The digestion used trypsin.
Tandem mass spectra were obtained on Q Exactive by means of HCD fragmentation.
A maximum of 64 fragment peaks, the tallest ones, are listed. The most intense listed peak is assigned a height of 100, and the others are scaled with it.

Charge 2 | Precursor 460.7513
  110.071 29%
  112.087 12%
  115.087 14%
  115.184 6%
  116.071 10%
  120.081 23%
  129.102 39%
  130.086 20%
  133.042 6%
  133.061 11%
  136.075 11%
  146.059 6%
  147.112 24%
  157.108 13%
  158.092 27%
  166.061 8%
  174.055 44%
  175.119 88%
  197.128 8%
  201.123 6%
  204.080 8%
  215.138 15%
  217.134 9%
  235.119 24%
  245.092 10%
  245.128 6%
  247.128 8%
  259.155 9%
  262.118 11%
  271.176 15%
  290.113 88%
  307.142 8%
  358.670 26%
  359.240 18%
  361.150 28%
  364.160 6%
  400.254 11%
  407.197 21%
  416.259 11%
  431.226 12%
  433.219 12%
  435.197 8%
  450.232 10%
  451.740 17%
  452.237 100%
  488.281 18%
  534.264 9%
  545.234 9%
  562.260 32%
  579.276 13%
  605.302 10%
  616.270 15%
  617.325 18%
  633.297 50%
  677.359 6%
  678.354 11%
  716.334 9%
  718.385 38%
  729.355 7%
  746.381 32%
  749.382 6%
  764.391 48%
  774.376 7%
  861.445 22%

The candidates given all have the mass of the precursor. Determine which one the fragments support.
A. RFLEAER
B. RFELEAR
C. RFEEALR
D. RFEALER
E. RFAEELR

Choice C, RFEEALR.

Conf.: 99%
Peak identities: 112.087 Imm-R-NH3, 120.081 Imm-F, 157.108 y1-H2O, 158.092 y1-NH3, 175.119 y1, 271.176 y2-NH3, 359.240 y3, 433.219 b3, 451.740 prec-H2O++, 452.237 prec-NH3++, 488.281 y4, 534.264 a4, 545.234 b4-NH3, 562.260 b4, 605.302 a5, 616.270 b5-NH3, 617.325 y5, 633.297 b5, 718.385 a6, 729.355 b6-NH3, 746.381 b6, 764.391 y6